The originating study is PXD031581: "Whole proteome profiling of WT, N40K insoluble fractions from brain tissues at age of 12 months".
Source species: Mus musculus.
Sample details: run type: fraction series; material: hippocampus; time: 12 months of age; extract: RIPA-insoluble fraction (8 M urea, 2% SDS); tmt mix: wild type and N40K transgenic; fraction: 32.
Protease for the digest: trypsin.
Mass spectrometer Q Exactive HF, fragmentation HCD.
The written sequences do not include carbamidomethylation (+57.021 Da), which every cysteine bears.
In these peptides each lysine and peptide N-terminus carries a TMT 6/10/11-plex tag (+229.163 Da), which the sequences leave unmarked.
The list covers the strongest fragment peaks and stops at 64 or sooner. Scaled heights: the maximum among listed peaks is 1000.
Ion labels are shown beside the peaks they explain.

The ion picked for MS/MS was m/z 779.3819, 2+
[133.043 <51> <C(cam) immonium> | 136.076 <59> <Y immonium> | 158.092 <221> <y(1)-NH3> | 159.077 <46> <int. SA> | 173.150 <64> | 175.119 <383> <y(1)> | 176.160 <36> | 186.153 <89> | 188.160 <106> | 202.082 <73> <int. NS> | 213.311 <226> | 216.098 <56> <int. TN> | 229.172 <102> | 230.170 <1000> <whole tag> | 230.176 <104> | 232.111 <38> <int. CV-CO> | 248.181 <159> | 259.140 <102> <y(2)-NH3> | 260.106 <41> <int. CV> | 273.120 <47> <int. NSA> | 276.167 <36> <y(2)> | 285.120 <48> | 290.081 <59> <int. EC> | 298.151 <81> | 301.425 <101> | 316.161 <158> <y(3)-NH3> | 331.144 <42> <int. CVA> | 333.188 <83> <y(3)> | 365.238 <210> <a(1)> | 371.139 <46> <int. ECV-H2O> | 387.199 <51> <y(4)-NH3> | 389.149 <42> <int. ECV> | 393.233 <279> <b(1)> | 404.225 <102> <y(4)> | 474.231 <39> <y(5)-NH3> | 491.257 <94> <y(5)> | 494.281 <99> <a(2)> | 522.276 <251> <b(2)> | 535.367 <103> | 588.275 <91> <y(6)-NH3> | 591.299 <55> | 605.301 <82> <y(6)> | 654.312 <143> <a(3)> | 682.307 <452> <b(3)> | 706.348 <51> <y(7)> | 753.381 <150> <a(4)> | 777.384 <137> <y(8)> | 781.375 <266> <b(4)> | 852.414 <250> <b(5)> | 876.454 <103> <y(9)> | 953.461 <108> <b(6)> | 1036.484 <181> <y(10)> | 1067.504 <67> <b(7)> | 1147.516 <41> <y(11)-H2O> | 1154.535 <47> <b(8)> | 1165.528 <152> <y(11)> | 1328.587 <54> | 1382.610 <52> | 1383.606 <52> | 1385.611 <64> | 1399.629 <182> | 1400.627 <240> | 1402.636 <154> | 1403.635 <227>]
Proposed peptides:
1) YECVATNSAGTR (confidence 0.99)
Monoisotopic mass: 1556.7456 Da; Explained intensity: 72%; Bonds covered: 11 of 11; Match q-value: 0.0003; Residues whose order the peaks leave open: none